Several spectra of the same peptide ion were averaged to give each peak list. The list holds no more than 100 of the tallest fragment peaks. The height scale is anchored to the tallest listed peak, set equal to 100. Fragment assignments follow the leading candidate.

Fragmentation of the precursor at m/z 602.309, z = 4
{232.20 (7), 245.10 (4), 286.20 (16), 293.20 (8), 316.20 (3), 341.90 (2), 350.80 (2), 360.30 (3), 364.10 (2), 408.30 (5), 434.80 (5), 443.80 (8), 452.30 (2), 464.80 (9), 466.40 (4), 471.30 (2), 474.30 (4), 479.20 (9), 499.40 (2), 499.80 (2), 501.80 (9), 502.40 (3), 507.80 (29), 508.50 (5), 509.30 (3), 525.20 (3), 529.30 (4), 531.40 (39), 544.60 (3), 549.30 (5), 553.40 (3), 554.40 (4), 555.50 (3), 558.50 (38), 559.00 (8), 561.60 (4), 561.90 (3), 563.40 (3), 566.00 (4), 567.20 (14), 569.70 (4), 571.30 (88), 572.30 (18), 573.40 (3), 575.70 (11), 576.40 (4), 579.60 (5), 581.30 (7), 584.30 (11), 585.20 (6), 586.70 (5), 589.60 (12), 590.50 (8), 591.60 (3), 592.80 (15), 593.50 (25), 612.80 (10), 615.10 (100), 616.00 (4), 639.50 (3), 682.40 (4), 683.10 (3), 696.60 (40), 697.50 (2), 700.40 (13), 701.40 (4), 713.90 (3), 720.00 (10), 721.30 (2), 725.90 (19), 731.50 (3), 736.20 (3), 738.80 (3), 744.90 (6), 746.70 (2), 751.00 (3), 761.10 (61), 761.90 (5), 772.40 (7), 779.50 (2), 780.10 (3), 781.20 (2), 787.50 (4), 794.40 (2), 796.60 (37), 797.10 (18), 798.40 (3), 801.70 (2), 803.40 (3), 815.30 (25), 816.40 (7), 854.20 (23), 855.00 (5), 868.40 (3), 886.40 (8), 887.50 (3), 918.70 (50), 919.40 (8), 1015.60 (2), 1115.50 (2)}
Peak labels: [(232.20, "y2"), (360.30, "y3"), (474.30, "y4"), (571.30, "y5"), (286.20, "y5^2"), (700.40, "y6"), (815.30, "y7"), (886.40, "y8"), (589.60, "y10^2"), (1115.50, "b11"), (558.50, "b11^2"), (615.10, "b12^2"), (696.60, "b13^2"), (464.80, "b13^3"), (761.10, "b14^2"), (507.80, "b14^3"), (796.60, "b15^2"), (854.20, "b16^2"), (918.70, "b17^2"), (612.80, "b17^3"), (725.90, "b20^3"), (501.80, "b10^2 or b14-H2O^3"), (531.40, "b15^3 or b5-H2O"), (572.30, "y5 M+1"), (701.40, "y6 M+1"), (816.40, "y7 M+1"), (887.50, "y8 M+1")]
Best hit: HAIARPDAVALIYEADEPNQGR
Match probability: 99%
Other possibilities: n/a
Modified residues: none
Calculated mass: 2405.2088 Da
Species: Schizosaccharomyces pombe
Order not shown by the fragments: H1-L11, G21-R22

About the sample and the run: The sample was sourced from Schizosaccharomyces pombe. Fragment ions were generated by CID. Fragments were measured at unit resolution, so match them within 0.5 m/z.